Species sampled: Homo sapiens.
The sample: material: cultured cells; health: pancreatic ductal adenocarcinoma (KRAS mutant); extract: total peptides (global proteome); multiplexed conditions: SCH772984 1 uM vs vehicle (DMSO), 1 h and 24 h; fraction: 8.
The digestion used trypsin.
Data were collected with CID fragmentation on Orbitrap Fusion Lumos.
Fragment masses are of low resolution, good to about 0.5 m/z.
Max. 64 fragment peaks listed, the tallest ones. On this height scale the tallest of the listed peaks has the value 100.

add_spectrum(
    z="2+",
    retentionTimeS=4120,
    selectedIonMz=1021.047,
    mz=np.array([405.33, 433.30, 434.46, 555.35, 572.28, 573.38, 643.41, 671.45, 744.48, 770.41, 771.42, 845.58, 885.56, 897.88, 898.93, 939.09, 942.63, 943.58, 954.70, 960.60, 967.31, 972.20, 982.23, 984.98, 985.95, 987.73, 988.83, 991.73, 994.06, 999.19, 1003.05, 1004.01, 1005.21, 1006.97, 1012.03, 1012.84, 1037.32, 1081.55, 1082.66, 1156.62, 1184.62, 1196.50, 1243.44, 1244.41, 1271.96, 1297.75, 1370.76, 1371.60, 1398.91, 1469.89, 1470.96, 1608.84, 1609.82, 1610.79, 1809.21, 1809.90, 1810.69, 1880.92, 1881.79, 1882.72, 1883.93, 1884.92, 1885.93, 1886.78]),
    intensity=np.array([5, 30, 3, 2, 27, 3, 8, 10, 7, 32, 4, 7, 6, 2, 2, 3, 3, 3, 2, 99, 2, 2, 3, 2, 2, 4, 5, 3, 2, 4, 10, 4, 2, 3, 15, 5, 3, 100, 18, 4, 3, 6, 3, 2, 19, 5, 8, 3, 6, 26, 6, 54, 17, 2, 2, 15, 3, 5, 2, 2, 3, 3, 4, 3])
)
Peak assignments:
572.28: y5
671.45: y6
770.41: y7
885.56: y8
1081.55: y10
1196.50: y11
1297.75: y12
1608.84: y15
433.30: b1
643.41: b3
744.48: b4
845.58: b5
960.60: b6
1156.62: b8
1370.76: b10
1469.89: b11
1809.90: b14
555.35: y5-NH3
942.63: b6-H2O
943.58: b6-NH3
405.33: a1
1012.03: precursor-H2O++
434.46: b1 M+1
573.38: y5 M+1
771.42: y7 M+1
1082.66: y10 M+1
1371.60: b10 M+1
1470.96: b11 M+1
1609.82: y15 M+1
Peptide: (tmtpro)-QPLTTDPVDVVPQDGR
Match probability: 99%
Lower-ranked matches: none
Mods: a TMTpro tag on the N-terminus; Chemical formula: C82[13C]7H146N22[15N]2O30; Intensity explained: 80%; Bonds covered: 10 of 15; From protein: MYND-type zinc finger-containing chromatin reader ZMYND8 (ZMYND8, Q9ULU4); Neutral mass: 2040.079 Da; Residues whose order the peaks leave open: P2-L3, P7-V8, P12-D14, G15-R16